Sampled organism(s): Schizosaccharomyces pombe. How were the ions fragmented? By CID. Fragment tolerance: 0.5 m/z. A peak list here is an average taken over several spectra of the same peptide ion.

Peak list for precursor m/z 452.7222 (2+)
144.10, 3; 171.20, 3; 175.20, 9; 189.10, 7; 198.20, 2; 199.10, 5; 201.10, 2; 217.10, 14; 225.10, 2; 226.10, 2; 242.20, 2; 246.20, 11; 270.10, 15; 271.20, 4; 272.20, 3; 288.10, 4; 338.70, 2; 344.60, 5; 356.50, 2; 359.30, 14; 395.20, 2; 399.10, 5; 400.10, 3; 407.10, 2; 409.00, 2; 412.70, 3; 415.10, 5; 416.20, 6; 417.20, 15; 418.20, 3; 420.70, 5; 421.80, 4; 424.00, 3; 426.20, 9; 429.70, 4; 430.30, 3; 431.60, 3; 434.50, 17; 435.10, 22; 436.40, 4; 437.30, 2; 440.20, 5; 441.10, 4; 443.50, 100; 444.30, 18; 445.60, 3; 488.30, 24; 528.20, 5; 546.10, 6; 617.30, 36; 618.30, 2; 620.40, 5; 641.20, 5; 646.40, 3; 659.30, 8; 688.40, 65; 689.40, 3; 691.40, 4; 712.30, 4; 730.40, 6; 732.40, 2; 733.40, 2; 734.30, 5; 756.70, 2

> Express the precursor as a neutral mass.
Using (m/z − 1.00728) × 2, the mass is 903.430 Da.

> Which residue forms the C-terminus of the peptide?
Residue: arginine (R).

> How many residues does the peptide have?
8 residues in total.

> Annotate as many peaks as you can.
y1 175.20, y2 246.20, y3 359.30, y4 488.30, y5 617.30, y6 688.40, b2 217.10, b3 288.10, b4 417.20, b6 659.30, b7 730.40, b2-H2O 199.10, b3-H2O 270.10, b4-H2O 399.10, b5-H2O 528.20, b7-H2O 712.30, a2 189.10, parent-H2O 2+ 443.50, b4 isotope 418.20, y5 isotope 618.30, y6 isotope 689.40

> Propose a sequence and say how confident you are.
DTAEEIAR (prob. 99%)

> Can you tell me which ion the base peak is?
Identity of m/z 443.50: parent-H2O 2+ - the whole peptide after loss of water.